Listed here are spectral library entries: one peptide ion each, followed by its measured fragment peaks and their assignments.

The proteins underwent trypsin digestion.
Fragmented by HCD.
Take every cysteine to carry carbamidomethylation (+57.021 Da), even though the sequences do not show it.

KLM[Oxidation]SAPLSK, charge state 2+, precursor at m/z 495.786
127.200 41
129.102 999 y1-H2O
130.086 218 y1-NH3
141.102 20
147.113 365 y1
167.096 21
197.092 21
197.165 39
199.543 35
216.134 133 y2-H2O
224.175 28 b2-H2O
225.161 24 b2-NH3
234.145 421 y2
242.186 70 b2
260.150 22
322.675 23 b6^2
347.229 29 y3
388.694 27
422.737 22 b8^2
426.274 23 y4-H2O
444.281 285 y4
454.777 26
455.275 100
463.787 401 precursor-CH4SO^2
483.294 37 b5-CH4SO
486.783 125 precursor-H2O^2
487.272 185 precursor-NH3^2
515.317 36 y5
516.251 26
529.284 28 b5-H2O
530.269 22 b5-NH3
547.291 293 b5
602.350 165 y6
685.389 237 y7-CH4SO
693.427 76 b7-CH4SO
729.438 27
731.371 26 y7-H2O
739.421 26 b7-H2O
746.363 25
749.384 289 y7
757.427 204 b7
776.376 123
780.459 99 b8-CH4SO
798.471 257 y8-CH4SO
816.449 26
844.447 97
862.468 280 y8
Certainty: 98%